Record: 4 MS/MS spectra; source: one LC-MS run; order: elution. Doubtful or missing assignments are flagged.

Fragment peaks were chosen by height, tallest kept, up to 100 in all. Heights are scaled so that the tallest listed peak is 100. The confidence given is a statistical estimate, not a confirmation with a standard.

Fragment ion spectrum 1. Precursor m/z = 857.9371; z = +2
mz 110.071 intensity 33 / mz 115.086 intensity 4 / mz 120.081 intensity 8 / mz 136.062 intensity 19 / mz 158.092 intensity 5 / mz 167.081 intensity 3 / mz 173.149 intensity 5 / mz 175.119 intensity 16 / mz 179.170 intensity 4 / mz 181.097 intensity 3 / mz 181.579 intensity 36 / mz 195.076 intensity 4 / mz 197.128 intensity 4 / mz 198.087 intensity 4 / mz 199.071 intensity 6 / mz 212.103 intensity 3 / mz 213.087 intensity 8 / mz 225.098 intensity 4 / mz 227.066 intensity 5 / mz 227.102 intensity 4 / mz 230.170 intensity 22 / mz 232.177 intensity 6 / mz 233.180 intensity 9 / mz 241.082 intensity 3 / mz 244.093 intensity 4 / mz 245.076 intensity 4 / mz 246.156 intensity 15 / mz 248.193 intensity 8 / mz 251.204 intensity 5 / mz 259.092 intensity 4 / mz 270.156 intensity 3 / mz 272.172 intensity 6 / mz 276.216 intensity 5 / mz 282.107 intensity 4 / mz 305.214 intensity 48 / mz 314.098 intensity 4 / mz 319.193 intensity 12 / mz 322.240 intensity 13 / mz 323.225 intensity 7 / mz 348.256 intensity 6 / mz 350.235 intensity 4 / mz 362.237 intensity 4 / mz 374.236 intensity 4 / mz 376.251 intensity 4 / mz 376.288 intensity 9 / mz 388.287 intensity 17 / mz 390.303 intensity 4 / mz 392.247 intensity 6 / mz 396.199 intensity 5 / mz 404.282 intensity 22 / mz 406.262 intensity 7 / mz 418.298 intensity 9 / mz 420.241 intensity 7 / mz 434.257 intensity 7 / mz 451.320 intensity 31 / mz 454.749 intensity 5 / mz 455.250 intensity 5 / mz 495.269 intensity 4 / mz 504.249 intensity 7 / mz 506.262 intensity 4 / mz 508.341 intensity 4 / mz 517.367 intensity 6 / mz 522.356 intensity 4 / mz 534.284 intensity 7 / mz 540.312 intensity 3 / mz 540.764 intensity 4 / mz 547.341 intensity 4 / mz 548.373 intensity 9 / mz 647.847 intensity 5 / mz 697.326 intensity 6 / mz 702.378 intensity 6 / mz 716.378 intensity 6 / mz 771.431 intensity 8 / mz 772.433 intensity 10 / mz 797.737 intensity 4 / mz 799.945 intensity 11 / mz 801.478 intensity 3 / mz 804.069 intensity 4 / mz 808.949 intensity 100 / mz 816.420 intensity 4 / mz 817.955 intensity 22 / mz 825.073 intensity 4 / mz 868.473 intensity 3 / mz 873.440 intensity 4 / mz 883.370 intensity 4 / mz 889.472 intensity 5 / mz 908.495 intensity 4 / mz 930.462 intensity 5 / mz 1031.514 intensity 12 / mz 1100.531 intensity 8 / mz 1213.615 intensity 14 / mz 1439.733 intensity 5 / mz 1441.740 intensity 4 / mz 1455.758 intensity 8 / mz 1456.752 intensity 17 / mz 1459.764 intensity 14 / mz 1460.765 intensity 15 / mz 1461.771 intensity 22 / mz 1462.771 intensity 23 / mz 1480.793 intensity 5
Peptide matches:
1. [+304.2071]-VLS[+79.9663]TGGPGSSLEAR (95%)
Precursor error: -1.6 ppm
Bond coverage: 8 of 13
Protein: Protein Wiz (Wiz, O88286)
Observed mass: 1713.860 Da
Fragment annotation: y(1)-NH3 (158.09), y(1) (175.12), internal GGP (212.10), y(2) (246.16), tag ion (305.21), a(1) (376.29), b(1) (404.28), b(2) (517.37), b(6)-H3PO4 (801.48), parent-H3PO4++ (808.95), y(8) (816.42), y(9) (873.44), y(10) (930.46), y(11) (1031.51), y(12)-H3PO4 (1100.53), y(13)-H3PO4 (1213.62)

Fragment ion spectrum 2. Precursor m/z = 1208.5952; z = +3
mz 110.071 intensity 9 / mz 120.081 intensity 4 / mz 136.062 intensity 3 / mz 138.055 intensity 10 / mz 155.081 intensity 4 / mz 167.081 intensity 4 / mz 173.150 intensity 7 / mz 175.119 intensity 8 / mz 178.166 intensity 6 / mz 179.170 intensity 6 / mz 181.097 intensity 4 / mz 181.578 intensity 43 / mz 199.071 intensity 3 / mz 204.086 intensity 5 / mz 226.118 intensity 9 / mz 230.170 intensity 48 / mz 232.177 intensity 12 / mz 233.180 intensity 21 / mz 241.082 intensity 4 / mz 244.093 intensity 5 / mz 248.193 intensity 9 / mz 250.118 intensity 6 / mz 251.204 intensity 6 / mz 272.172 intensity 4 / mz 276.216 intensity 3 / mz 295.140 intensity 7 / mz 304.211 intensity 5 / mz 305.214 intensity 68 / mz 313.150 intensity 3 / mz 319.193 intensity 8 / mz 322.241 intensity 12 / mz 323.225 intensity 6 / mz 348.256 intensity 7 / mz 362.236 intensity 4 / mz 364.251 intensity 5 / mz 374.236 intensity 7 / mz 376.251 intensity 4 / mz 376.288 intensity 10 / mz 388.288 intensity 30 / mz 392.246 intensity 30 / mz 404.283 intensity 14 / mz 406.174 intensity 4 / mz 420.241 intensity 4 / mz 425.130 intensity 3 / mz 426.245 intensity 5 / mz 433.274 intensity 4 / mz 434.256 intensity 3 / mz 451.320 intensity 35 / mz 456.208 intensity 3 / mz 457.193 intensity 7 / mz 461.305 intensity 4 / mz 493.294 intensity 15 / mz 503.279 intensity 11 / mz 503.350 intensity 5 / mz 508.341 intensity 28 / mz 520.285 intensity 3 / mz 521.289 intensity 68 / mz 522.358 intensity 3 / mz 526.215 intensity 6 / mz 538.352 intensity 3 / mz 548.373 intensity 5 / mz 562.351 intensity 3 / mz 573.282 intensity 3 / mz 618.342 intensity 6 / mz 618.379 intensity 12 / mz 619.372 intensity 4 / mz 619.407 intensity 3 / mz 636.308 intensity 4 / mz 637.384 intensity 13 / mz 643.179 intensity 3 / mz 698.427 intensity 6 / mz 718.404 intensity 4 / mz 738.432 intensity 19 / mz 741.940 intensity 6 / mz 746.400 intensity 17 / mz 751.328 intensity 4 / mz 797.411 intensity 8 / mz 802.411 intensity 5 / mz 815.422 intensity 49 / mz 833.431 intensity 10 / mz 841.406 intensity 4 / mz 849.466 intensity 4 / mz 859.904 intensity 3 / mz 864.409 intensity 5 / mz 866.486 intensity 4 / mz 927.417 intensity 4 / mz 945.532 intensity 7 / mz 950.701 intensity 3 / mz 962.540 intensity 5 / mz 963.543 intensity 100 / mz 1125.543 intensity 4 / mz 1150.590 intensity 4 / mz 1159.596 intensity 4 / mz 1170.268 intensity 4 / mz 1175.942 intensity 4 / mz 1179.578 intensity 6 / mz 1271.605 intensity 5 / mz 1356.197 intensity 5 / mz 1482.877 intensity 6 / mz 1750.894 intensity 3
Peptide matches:
1. [+304.2071]-SEPQS[+79.9663]PTEELSEAENESK[+304.2071]PQTEGK[+304.2071] (85%)
2. [+304.2071]-SEPQSPT[+79.9663]EELSEAENESK[+304.2071]PQTEGK[+304.2071] (10%)
Precursor error: -2.0 ppm
Bond coverage: 13 of 23
Protein: Sorting nexin-19 (Snx19, Q6P4T1)
Observed mass: 3622.764 Da
Fragment annotation for the first candidate: internal PQ (226.12), internal EN (244.09), tag ion (305.21), y(3)++ (319.19), a(1) (364.25), b(1) (392.25), y(1) (451.32), internal PQTE (456.21), internal PTEE (457.19), a(2) (493.29), b(2)-H2O (503.28), y(2) (508.34), b(2) (521.29), b(3) (618.34), y(3)-H2O (619.37), y(3) (637.38), y(7)++ (698.43), a(4) (718.40), y(4) (738.43), y(8)++ (741.94), b(4) (746.40), b(5)-H3PO4 (815.42), y(5)-NH3 (849.47), y(5) (866.49), y(6)-H2O (945.53), y(6) (963.54), parent-H3PO4+++ (1175.94), b(9)-H3PO4 (1271.61), y(19)++ (1356.20), y(8) (1482.88)

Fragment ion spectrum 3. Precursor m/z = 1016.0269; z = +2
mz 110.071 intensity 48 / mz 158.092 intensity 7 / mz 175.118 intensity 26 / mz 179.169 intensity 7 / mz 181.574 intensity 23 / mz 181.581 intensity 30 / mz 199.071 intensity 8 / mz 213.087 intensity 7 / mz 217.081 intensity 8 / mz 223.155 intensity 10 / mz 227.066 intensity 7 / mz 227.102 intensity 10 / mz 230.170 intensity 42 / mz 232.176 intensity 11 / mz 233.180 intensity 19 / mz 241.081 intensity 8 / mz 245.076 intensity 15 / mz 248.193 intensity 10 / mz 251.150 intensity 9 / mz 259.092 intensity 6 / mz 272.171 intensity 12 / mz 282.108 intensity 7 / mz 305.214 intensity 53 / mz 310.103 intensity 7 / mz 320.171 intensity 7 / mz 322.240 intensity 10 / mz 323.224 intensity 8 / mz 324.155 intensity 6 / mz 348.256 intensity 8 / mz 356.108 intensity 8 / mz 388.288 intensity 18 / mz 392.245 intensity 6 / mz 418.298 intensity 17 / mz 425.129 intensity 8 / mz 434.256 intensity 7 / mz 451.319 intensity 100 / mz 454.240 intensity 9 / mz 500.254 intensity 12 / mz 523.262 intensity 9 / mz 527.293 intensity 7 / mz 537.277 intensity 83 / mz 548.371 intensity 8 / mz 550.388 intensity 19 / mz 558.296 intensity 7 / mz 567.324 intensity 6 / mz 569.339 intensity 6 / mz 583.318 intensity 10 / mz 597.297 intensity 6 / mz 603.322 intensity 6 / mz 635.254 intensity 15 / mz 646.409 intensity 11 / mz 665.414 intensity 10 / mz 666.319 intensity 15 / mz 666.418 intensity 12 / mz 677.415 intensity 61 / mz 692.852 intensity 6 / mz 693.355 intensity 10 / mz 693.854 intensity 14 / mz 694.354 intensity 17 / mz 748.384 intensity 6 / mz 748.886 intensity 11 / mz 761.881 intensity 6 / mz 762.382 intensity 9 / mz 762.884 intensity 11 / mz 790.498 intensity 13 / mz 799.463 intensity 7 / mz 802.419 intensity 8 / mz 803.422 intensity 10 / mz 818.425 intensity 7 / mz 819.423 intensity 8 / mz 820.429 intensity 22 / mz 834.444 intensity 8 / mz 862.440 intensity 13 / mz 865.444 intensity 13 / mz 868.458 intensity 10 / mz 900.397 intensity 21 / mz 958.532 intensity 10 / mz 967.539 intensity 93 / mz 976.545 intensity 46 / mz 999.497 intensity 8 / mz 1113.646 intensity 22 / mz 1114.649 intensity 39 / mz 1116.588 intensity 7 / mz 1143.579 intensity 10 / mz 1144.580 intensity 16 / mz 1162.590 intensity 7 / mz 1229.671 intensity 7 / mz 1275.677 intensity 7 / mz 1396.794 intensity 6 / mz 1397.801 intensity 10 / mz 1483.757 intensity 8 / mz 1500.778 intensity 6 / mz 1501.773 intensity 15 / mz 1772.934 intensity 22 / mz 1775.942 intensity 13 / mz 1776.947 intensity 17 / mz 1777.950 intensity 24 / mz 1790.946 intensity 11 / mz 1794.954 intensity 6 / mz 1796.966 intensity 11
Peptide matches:
1. [+42.0106]-ASPRT[+79.9663]PVSPPELPEK[+304.2071] (80%)
2. [+42.0106]-AS[+79.9663]PRTPVSPPELPEK[+304.2071] (5%)
Observed mass: 2030.039 Da
Fragment annotation for the first candidate: tag ion (305.21), internal PPE (324.16), y(1) (451.32), b(4) (454.24), b(5)-H3PO4 (537.28), b(5) (635.25), y(3) (677.42), y(4) (790.50), b(8)-H3PO4 (820.43), b(8)-H2O (900.40), y(7) (1113.65), b(11)-H3PO4 (1143.58), y(10) (1396.79), y(10) 13C (1397.80)

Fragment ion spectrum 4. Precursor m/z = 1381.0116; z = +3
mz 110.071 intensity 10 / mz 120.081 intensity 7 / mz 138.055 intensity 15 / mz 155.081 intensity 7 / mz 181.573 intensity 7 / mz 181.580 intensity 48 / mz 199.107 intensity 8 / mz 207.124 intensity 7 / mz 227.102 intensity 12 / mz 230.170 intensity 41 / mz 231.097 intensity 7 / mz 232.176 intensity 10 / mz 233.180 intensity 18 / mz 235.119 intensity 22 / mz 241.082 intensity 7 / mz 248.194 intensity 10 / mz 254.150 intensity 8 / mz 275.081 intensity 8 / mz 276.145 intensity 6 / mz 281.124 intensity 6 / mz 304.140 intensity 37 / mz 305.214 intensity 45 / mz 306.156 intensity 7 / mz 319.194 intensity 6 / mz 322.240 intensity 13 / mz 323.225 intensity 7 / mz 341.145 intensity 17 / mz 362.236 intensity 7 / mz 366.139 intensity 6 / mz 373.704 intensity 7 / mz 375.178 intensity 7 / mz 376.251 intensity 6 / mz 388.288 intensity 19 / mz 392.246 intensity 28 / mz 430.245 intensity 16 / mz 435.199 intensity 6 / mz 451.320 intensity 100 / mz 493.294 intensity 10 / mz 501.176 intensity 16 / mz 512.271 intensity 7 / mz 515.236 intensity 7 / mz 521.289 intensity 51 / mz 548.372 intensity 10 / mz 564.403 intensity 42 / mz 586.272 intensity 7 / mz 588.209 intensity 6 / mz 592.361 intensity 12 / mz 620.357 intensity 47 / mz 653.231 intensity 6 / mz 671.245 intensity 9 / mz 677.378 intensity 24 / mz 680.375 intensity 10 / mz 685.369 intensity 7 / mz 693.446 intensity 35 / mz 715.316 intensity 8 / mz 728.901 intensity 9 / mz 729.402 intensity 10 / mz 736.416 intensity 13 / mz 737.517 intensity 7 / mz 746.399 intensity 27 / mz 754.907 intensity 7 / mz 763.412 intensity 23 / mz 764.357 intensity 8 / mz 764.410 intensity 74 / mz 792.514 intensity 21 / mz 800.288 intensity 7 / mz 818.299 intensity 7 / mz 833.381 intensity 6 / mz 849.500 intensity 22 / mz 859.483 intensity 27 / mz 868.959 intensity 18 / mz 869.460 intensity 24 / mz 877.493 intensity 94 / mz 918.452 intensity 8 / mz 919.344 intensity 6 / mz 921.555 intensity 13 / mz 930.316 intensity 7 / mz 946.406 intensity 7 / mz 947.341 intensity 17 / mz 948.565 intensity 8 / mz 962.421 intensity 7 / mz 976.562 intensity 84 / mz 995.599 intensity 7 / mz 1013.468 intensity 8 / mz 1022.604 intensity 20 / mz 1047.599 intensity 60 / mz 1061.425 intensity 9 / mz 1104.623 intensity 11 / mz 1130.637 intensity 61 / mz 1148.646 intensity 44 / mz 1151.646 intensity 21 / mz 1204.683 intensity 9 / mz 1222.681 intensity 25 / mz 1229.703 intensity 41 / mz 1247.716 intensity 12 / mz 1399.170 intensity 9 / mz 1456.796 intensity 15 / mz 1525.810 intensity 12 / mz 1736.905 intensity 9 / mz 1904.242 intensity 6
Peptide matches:
1. [+304.2071]-SEVGSLVATVPENC[+57.0215]STEEIPNS[+79.9663]PHAETEVEIK[+304.2071] (99%)
Precursor error: +0.5 ppm
Bond coverage: 20 of 31
Protein: Trimethylguanosine synthase (Tgs1, Q923W1)
Observed mass: 4140.013 Da
Fragment annotation: immonium H (110.07), internal PE-CO (199.11), internal PH-CO (207.12), internal PE (227.10), internal TE (231.10), internal PH (235.12), internal NC[+57.0215] (275.08), tag ion (305.21), internal PHA (306.16), internal PEN (341.15), b(1) (392.25), internal PHAE (435.20), y(1) (451.32), a(2) (493.29), internal PENC[+57.0215] (501.18), b(2) (521.29), y(2) (564.40), internal PENC[+57.0215]S (588.21), a(3) (592.36), b(3) (620.36), b(4) (677.38), y(9)++ (680.38), y(3) (693.45), y(10)++ (728.90), y(10)++ 13C (729.40), a(5) (736.42), b(5)-H2O (746.40), y(11)-H3PO4++ (763.41), b(5) (764.41), y(4) (792.51), a(6) (849.50), b(6)-H2O (859.48), y(13)-H3PO4++ (868.96), y(13)-H3PO4++ 13C (869.46), b(6) (877.49), y(5) (921.56), a(7) (948.57), b(7) (976.56), y(6) (1022.60), b(8) (1047.60), b(9)-H2O (1130.64), b(9) (1148.65), y(7) (1151.65), y(8)-H2O (1204.68), y(8) (1222.68), b(10)-H2O (1229.70), b(10) (1247.72), y(10) (1456.80), y(11)-H3PO4 (1525.81), y(13)-H3PO4 (1736.91)

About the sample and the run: Species: Mus musculus. Recorded for this sample: material: bone marrow-derived macrophages. Proteins were digested with trypsin. Instrument: Orbitrap Eclipse, HCD.